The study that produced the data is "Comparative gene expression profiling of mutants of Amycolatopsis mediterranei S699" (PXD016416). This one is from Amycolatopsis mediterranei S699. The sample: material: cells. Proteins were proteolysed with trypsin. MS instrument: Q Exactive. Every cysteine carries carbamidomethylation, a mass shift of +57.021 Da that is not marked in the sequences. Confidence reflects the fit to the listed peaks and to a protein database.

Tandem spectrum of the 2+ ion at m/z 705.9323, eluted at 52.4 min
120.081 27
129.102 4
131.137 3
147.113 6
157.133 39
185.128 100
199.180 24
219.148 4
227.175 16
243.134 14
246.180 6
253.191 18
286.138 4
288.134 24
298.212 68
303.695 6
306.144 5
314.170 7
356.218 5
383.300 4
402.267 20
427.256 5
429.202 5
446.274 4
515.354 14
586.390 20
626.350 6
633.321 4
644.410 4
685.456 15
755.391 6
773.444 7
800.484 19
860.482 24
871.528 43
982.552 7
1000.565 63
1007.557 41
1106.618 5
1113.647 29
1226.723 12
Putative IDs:
#1 IALLEADVALGVVK (0.99)
Formula: C65H115N15O19
Intensity explained: 73%
From protein: Signal recognition particle protein (ffh, A0A9R0NTP4)
Protein positions: 36-49
Taxon: Amycolatopsis mediterranei
Neutral mass: 1409.850 Da
Stretches of unproven order: I1-A2, G11-V12
Peak annotations: 129.102 y1-H2O | 147.113 y1 | 157.133 a2 | 185.128 b2 | 199.180 internal LL-CO | 227.175 internal LL | 243.134 internal LE | 246.180 y2 | 286.138 internal ADV | 298.212 b3 | 314.170 internal LEA | 356.218 internal LLE | 402.267 y4 | 427.256 y9-H2O 2+ | 515.354 y5 | 586.390 y6 | 685.456 y7 | 800.484 y8 | 871.528 y9 | 982.552 y10-H2O | 1000.565 y10 | 1113.647 y11 | 1226.723 y12
Probable second peptide in the scan: ASFVFSEVVTGLR [z=2] - 306.144 b3 | 446.274 y4 | 644.410 y6 | 773.444 y7 | 860.482 y8 | 1106.618 y10